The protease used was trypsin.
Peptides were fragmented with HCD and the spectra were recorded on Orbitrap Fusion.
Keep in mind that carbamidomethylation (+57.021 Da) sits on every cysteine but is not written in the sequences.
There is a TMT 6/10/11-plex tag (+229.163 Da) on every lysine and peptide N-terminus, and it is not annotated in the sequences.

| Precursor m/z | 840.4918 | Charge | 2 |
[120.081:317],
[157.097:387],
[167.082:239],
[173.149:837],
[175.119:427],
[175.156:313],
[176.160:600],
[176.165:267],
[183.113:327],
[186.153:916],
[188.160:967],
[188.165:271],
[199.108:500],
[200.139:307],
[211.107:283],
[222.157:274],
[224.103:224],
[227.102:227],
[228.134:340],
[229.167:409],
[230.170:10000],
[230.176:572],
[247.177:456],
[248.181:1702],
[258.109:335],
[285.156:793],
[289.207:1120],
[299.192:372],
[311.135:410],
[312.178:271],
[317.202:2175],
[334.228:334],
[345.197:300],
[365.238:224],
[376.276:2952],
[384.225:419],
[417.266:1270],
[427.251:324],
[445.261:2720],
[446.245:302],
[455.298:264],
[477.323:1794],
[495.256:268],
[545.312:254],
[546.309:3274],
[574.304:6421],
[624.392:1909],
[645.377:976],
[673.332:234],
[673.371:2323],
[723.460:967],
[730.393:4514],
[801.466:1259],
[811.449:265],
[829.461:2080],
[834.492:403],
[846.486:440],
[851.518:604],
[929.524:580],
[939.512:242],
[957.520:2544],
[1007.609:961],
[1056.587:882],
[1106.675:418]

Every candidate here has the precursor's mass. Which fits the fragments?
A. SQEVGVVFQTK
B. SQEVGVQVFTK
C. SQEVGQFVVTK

B, that is, SQEVGVQVFTK. Totals of matched b and y ions: 11 for A, 15 for B and 9 for C.

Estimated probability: 0.99
Assigned peaks:
  120.081 imm F
  157.097 int. VG
  200.139 int. VQ-CO
  228.134 int. VQ
  230.170 cleaved tag
  258.109 int. QE
  285.156 int. GVQ
  289.207 a1
  317.202 b1
  376.276 y1
  384.225 int. VGVQ
  417.266 a2
  427.251 b2-H2O
  445.261 b2
  477.323 y2
  546.309 a3
  574.304 b3
  624.392 y3
  645.377 a4
  673.371 b4
  723.460 y4
  730.393 b5
  801.466 a6
  811.449 b6-H2O
  829.461 b6
  834.492 y5-NH3
  851.518 y5
  929.524 a7
  939.512 b7-H2O
  957.520 b7
  1007.609 y7
  1056.587 b8
  1106.675 y8